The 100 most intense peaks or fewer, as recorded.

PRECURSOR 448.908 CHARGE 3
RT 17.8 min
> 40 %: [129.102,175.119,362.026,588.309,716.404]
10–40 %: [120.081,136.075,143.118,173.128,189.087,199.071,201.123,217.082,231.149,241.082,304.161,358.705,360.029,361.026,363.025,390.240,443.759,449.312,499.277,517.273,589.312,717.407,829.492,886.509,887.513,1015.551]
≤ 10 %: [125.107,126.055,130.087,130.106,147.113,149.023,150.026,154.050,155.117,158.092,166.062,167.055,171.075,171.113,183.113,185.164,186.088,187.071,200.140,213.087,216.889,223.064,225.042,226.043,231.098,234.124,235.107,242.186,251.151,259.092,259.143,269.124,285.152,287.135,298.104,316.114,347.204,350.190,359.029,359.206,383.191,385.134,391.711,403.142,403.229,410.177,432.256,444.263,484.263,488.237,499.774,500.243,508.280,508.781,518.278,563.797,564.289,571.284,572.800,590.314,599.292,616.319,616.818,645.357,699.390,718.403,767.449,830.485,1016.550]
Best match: LSEEGLKANVER (0.99)
Elemental formula: C56H97N17O21; Backbone bonds with an ion: 11 of 11; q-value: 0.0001; Peptide ends: one end was not made by the enzyme
Peak assignments:
internal GL-CO: 143.118
y1-NH3: 158.092
internal GL: 171.113
a2: 173.128
y1: 175.119
b2-H2O: 183.113
internal AN: 186.088
internal EG: 187.071
internal SE-CO: 189.087
internal SE-H2O: 199.071
internal KA: 200.140
b2: 201.123
internal SE: 217.082
internal EE-CO: 231.098
internal EE-H2O: 241.082
internal LK: 242.186
internal EE: 259.092
y4 2+: 259.143
y2-NH3: 287.135
internal EEG-H2O: 298.104
y2: 304.161
internal EEG: 316.114
y6-NH3 2+: 350.190
y6 2+: 358.705
y6 2+ 13C: 359.206
internal SEEG: 403.142
y3: 403.229
y8 2+: 443.759
y8 2+ 13C: 444.263
y9-H2O 2+: 499.277
y9-H2O 2+ 13C: 499.774
y4-NH3: 500.243
y9 2+: 508.280
y9 2+ 13C: 508.781
y4: 517.273
y4 13C: 518.278
y10-H2O 2+: 563.797
y10-NH3 2+: 564.289
y5-NH3: 571.284
y10 2+: 572.800
y5: 588.309
y5 13C: 589.312
y5 13C2: 590.314
y11 2+: 616.319
y11 2+ 13C: 616.818
y6: 716.404
y6 13C: 717.407
y7: 829.492
y8: 886.509
y8 13C: 887.513
y9: 1015.551
y9 13C: 1016.550

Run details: Cleavage enzyme: trypsin. The data come from Q Exactive.